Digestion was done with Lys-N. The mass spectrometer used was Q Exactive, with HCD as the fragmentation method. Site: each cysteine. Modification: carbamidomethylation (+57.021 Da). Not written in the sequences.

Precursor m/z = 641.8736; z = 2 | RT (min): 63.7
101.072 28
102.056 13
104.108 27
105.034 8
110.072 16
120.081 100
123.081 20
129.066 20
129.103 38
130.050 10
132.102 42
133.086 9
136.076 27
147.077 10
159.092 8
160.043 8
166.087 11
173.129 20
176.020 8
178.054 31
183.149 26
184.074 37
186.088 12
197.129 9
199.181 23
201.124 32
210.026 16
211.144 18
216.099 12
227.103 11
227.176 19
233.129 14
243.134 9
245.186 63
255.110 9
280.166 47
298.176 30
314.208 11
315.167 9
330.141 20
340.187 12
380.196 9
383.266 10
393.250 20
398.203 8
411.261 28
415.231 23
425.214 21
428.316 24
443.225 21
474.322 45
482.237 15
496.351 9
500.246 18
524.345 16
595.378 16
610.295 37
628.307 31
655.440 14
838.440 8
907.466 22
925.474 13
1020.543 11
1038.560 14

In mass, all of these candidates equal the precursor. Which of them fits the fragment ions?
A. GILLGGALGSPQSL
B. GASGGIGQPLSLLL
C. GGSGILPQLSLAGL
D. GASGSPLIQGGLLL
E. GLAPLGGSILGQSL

B. Matched b and y ions by option: 1 for A, 12 for B, 1 for C, 6 for D and 1 for E.

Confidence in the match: almost certain
Marked peaks: {"y1+": 132.102, "y2+": 245.186, "y6+": 655.440, "b2+": 129.066, "b3+": 216.099, "b5+": 330.141, "b6+": 443.225, "b7+": 500.246, "b8+": 628.307, "b10+": 838.440, "b11+": 925.474, "b12+": 1038.560, "y2-H2O+": 227.176, "b4-H2O+": 255.110, "b6-H2O+": 425.214, "b7-H2O+": 482.237, "b8-H2O+": 610.295, "b11-H2O+": 907.466, "b12-H2O+": 1020.543, "a2+": 101.072, "a6+": 415.231, "int(PLS-H2O)": 280.166, "int(PLS)": 298.176, "int(LSL)": 314.208, "int(SGGI)": 315.167, "int(PLSL)": 411.261, "int(PLSLL)": 524.345}